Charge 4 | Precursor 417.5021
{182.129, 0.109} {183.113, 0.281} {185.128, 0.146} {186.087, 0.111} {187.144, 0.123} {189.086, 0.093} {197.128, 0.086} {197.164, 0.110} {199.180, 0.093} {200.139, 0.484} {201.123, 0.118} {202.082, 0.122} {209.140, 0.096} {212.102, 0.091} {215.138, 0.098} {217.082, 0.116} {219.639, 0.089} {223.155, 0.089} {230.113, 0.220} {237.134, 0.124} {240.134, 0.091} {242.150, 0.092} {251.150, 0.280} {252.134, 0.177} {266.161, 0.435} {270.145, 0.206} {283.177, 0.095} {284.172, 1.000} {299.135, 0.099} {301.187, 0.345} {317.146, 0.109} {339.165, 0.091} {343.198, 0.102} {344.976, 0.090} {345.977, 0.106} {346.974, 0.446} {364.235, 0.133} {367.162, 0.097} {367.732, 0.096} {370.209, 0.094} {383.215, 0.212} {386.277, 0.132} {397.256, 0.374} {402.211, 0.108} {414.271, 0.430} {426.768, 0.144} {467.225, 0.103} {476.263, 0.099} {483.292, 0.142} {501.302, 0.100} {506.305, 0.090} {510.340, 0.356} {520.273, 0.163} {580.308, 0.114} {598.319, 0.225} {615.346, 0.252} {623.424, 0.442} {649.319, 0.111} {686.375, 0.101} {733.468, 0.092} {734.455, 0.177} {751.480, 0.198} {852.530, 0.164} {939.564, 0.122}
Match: KATLSNLSTQLLIHK, 99%
Modifications: none | Monoisotopic mass: 1665.9778 Da | Error: +0.9 ppm | Protein match: Large ribosomal subunit protein bL17 (rplQ, Q8KAJ9) | Protein positions: 18-32 | Organism: Chlorobaculum tepidum | Precursor neutral mass: 1665.979 Da | Residues the ladder does not order: K1-A2, H14-K15
Marked peaks: y2 (284.172), y3 (397.256), y4 (510.340), y5 (623.424), y6 (751.480), y7 (852.530), y7++ (426.768), y8 (939.564), b2 (200.139), b3 (301.187), b4 (414.271), b5 (501.302), b6 (615.346), y2-H2O (266.161), y6-NH3 (734.455), y6-NH3++ (367.732), b2-H2O (182.129), b2-NH3 (183.113), b3-H2O (283.177), b5-H2O (483.292), b5-H2O++ (242.150), b6-NH3 (598.319), a4 (386.277), TL-CO internal (187.144), ST internal (189.086), TL-H2O internal (197.128), LS internal (201.123), SN internal (202.082), TQ-H2O internal (212.102), TL internal (215.138), IH-CO internal (223.155), TQ internal (230.113), IH internal (251.150), STQ-H2O internal (299.135), STQ internal (317.146), TQL internal (343.198), LIH internal (364.235)

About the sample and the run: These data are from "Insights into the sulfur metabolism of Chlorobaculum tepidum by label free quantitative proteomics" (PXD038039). Sample from Chlorobaculum tepidum TLS. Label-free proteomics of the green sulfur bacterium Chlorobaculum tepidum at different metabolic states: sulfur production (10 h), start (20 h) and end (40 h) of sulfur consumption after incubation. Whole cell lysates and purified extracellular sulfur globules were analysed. Conditions of this sample: material: whole cell lysate; time: 20 hours post incubation. Proteolytic enzyme: trypsin. Fragmentation | HCD.